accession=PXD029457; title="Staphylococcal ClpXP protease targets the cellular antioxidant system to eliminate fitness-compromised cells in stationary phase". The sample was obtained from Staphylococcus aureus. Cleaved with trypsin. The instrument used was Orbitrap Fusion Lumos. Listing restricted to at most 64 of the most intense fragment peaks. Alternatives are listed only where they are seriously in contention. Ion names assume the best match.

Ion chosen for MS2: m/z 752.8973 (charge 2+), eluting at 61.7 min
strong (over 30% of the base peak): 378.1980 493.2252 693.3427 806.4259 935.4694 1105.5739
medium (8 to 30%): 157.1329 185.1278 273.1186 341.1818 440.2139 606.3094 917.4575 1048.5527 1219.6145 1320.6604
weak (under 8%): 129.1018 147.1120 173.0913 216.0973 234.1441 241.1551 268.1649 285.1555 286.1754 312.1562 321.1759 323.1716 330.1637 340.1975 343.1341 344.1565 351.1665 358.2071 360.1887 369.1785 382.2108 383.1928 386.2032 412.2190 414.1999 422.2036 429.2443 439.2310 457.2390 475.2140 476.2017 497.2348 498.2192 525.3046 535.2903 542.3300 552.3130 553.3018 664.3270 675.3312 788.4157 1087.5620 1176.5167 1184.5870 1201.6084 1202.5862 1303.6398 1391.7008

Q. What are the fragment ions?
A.
  147.1120 y1
  234.1441 y2
  321.1759 y3
  378.1980 y4
  493.2252 y5
  606.3094 y6
  693.3427 y7
  806.4259 y8
  935.4694 y9
  1048.5527 y10
  1105.5739 y11
  1219.6145 y12
  1320.6604 y13
  1391.7008 y14
  185.1278 b2
  286.1754 b3
  457.2390 b5
  129.1018 y1-H2O
  360.1887 y4-H2O
  475.2140 y5-H2O
  476.2017 y5-NH3
  675.3312 y7-H2O
  788.4157 y8-H2O
  917.4575 y9-H2O
  1087.5620 y11-H2O
  1201.6084 y12-H2O
  1202.5862 y12-NH3
  1303.6398 y13-NH3
  268.1649 b3-H2O
  382.2108 b4-H2O
  383.1928 b4-NH3
  439.2310 b5-H2O
  440.2139 b5-NH3
  552.3130 b6-H2O
  553.3018 b6-NH3
  157.1329 a2
  429.2443 a5
  173.0913 int(AT)
  216.0973 int(TN)
  273.1186 int(TNG)
  285.1555 int(NGI)
  312.1562 int(ELS-H2O)
  330.1637 int(ELS)
  344.1565 int(ATNG)
  386.2032 int(TNGI)
  414.1999 int(NGIE)

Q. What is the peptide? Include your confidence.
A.
#1 LATNGIELSLN(+0.98)GSSK | 0.99

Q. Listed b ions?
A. b2, b3 and b5.